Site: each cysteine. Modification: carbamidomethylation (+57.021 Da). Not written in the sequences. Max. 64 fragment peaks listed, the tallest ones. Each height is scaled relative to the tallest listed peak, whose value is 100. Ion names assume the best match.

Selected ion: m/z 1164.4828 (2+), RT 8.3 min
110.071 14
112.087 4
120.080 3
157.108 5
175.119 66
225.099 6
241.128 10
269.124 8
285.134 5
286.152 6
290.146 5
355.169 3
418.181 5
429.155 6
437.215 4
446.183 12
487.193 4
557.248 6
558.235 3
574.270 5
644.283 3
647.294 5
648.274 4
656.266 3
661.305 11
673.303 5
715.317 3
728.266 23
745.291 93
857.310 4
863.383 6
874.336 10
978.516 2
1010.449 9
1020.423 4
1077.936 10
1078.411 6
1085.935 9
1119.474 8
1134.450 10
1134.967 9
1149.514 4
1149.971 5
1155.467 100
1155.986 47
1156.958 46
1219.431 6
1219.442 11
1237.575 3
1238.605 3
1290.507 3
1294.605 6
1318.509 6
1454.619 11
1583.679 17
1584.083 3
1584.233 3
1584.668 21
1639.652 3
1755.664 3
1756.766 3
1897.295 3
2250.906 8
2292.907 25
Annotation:
prec-H2O^2 1155.467
b6 745.291
y1 175.119
prec-NH3^2 1155.986
b6-NH3 728.266
y14 1583.679
imm(H) 110.071
b3 446.183
y13 1454.619
y5 661.305
b11 1219.442
b7 874.336
y19-NH3^2 1077.936
y8 1010.449
b2-NH3 269.124
b3-NH3 429.155
y12 1294.605
b2 286.152
b12 1318.509
y7 863.383
y4-NH3 557.248
int SH 225.099
y1-H2O 157.108
y4 574.270
y2 290.146
int HF 285.134
a3 418.181
imm(R-NH3) 112.087
y3 437.215
b7-NH3 857.310
int SHFD 487.193
y10-NH3 1149.514
y6-NH3 715.317
imm(F) 120.080
y11 1237.575
y5-NH3 644.283
Peptide: RECPSDECGAGVFMASHFDR
Confidence: 99%
Could also be: none found
Mods: only the fixed ones | Formula: C95H142N30O33S3 | Calculated mass: 2326.9518 Da | Intensity explained: 72% | Cleavages seen: 14 of 19 | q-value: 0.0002

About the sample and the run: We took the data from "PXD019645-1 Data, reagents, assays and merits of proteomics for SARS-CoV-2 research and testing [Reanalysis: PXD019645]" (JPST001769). Protein cleavage by trypsin. Instrument for these spectra: Orbitrap Fusion Lumos.